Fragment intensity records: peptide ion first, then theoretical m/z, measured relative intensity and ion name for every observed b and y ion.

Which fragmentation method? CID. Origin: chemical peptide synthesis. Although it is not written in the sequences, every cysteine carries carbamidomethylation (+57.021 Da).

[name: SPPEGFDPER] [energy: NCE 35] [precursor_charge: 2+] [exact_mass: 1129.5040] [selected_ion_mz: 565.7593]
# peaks
m/z 175.119 (I=0.013) y1+,
m/z 185.092 (I=0.103) b2+,
m/z 282.145 (I=0.021) b3+,
m/z 304.162 (I=0.003) y2+,
m/z 360.669 (I=0.002) y6++,
m/z 401.214 (I=0.437) y3+,
m/z 411.187 (I=0.082) b4+,
m/z 425.190 (I=0.001) y7++,
m/z 468.209 (I=0.030) b5+,
m/z 473.717 (I=0.846) y8++,
m/z 516.241 (I=0.084) y4+,
m/z 522.243 (I=0.332) y9++,
m/z 615.277 (I=0.061) b6+,
m/z 663.310 (I=0.061) y5+,
m/z 720.331 (I=0.200) y6+,
m/z 730.304 (I=0.285) b7+,
m/z 827.357 (I=0.001) b8+,
m/z 849.374 (I=0.074) y7+,
m/z 946.427 (I=1.000) y8+,
m/z 956.400 (I=0.024) b9+,
m/z 1043.479 (I=0.001) y9+
//

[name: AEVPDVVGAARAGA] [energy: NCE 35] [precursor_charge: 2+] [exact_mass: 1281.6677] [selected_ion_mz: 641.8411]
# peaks
m/z 201.087 (I=0.060) b2+,
m/z 218.114 (I=0.018) y3+,
m/z 287.159 (I=0.002) y7++,
m/z 300.155 (I=0.108) b3+,
m/z 374.215 (I=0.082) y4+,
m/z 386.227 (I=0.006) y9++,
m/z 397.208 (I=0.014) b4+,
m/z 445.252 (I=0.092) y5+,
m/z 492.267 (I=1.000) y11++,
m/z 512.235 (I=0.048) b5+,
m/z 516.289 (I=0.084) y6+,
m/z 533.288 (I=0.041) b11++,
m/z 541.801 (I=0.372) y12++,
m/z 568.807 (I=0.076) b12++,
m/z 573.310 (I=0.323) y7+,
m/z 597.317 (I=0.390) b13++,
m/z 606.323 (I=0.072) y13++,
m/z 611.304 (I=0.235) b6+,
m/z 672.379 (I=0.273) y8+,
m/z 710.372 (I=0.202) b7+,
m/z 767.393 (I=0.046) b8+,
m/z 771.447 (I=0.031) y9+,
m/z 838.430 (I=0.079) b9+,
m/z 886.474 (I=0.032) y10+,
m/z 909.468 (I=0.078) b10+,
m/z 983.527 (I=0.566) y11+,
m/z 1065.569 (I=0.073) b11+,
m/z 1082.595 (I=0.032) y12+,
m/z 1136.606 (I=0.008) b12+
//

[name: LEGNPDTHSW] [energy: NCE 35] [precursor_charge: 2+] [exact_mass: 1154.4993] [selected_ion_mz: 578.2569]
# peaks
m/z 205.097 (I=0.116) y1+,
m/z 243.134 (I=0.344) b2+,
m/z 292.129 (I=0.064) y2+,
m/z 300.155 (I=0.050) b3+,
m/z 323.135 (I=0.034) y5++,
m/z 371.661 (I=0.118) y6++,
m/z 414.198 (I=0.319) b4+,
m/z 429.188 (I=0.049) y3+,
m/z 432.696 (I=0.012) b8++,
m/z 457.194 (I=0.058) y8++,
m/z 476.212 (I=0.154) b9++,
m/z 511.251 (I=0.015) b5+,
m/z 521.715 (I=0.090) y9++,
m/z 530.236 (I=0.115) y4+,
m/z 626.278 (I=0.070) b6+,
m/z 645.263 (I=0.050) y5+,
m/z 727.326 (I=0.014) b7+,
m/z 742.315 (I=1.000) y6+,
m/z 856.358 (I=0.067) y7+,
m/z 864.385 (I=0.078) b8+,
m/z 913.380 (I=0.729) y8+,
m/z 951.417 (I=0.104) b9+,
m/z 1042.422 (I=0.041) y9+
//

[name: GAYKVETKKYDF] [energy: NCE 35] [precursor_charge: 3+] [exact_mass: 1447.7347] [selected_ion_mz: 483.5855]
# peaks
m/z 166.086 (I=0.081) y1+,
m/z 260.150 (I=0.001) b5++,
m/z 281.113 (I=0.019) y2+,
m/z 292.129 (I=0.043) b3+,
m/z 324.671 (I=0.004) b6++,
m/z 350.687 (I=0.020) y5++,
m/z 375.195 (I=0.009) b7++,
m/z 401.211 (I=1.000) y6++,
m/z 420.224 (I=0.013) b4+,
m/z 439.243 (I=0.016) b8++,
m/z 444.177 (I=0.016) y3+,
m/z 465.732 (I=0.080) y7++,
m/z 503.290 (I=0.022) b9++,
m/z 515.266 (I=0.084) y8++,
m/z 519.293 (I=0.026) b5+,
m/z 572.271 (I=0.065) y4+,
m/z 579.314 (I=0.193) y9++,
m/z 584.822 (I=0.054) b10++,
m/z 642.335 (I=0.278) b11++,
m/z 648.335 (I=0.309) b6+,
m/z 660.845 (I=0.451) y10++,
m/z 696.364 (I=0.009) y11++,
m/z 700.366 (I=0.018) y5+,
m/z 749.383 (I=0.018) b7+,
m/z 801.414 (I=0.018) y6+,
m/z 877.478 (I=0.010) b8+,
m/z 930.457 (I=0.009) y7+,
m/z 1029.525 (I=0.014) y8+,
m/z 1157.620 (I=0.001) y9+
//

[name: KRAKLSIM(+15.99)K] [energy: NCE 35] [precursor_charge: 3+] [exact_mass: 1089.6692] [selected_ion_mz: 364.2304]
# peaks
m/z 147.113 (I=0.132) y1+,
m/z 204.120 (I=0.021) y3++,
m/z 242.671 (I=0.350) b4++,
m/z 247.636 (I=0.075) y4++,
m/z 285.203 (I=0.257) b2+,
m/z 294.148 (I=0.149) y2+,
m/z 299.213 (I=0.563) b5++,
m/z 304.178 (I=0.467) y5++,
m/z 356.240 (I=0.309) b3+,
m/z 368.225 (I=0.012) y6++,
m/z 399.271 (I=0.212) b7++,
m/z 403.744 (I=0.059) y7++,
m/z 407.232 (I=0.196) y3+,
m/z 472.789 (I=0.634) b8++,
m/z 481.794 (I=1.000) y8++,
m/z 484.335 (I=0.288) b4+,
m/z 494.264 (I=0.621) y4+,
m/z 597.419 (I=0.048) b5+,
m/z 607.348 (I=0.172) y5+,
m/z 797.536 (I=0.022) b7+
//